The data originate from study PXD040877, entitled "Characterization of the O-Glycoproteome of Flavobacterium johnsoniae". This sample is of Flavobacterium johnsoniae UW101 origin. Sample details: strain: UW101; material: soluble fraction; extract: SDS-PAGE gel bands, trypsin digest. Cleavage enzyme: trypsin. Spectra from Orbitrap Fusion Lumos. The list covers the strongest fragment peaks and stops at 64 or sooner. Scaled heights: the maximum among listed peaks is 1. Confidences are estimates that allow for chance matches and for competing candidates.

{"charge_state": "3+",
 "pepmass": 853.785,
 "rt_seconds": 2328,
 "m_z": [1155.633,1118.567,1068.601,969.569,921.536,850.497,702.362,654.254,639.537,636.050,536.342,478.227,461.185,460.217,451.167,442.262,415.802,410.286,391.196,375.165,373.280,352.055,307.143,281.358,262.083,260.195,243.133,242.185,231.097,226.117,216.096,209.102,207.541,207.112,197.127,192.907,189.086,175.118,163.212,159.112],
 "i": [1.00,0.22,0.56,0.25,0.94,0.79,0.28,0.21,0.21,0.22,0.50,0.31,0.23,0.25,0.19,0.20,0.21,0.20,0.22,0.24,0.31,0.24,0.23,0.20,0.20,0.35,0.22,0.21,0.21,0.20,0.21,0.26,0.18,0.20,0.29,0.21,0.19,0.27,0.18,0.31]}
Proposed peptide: IKTETEISSGATSVSFASVQYILK (probable, 90%)
Chemical formula: C114H187N27O39 | Explained intensity: 55% | Cleavages seen: 9 of 23 | Protein match: Glutamyl-tRNA reductase 1 (hemA1, A5FLE3) | Organism: Flavobacterium johnsoniae | Residues whose order the peaks leave open: I1-K2, T3-E6, I7-V14, S18-Q20, L23-K24
Fragment matches: 189.086 (TS internal) | 216.096 (SGA internal) | 231.097 (TE internal) | 242.185 (b2) | 243.133 (EI internal) | 260.195 (y2) | 373.280 (y3) | 391.196 (VQY internal) | 461.185 (TETE internal) | 478.227 (SVQY internal) | 536.342 (y4) | 702.362 (b6) | 850.497 (y7) | 921.536 (y8) | 1068.601 (y9) | 1155.633 (y10)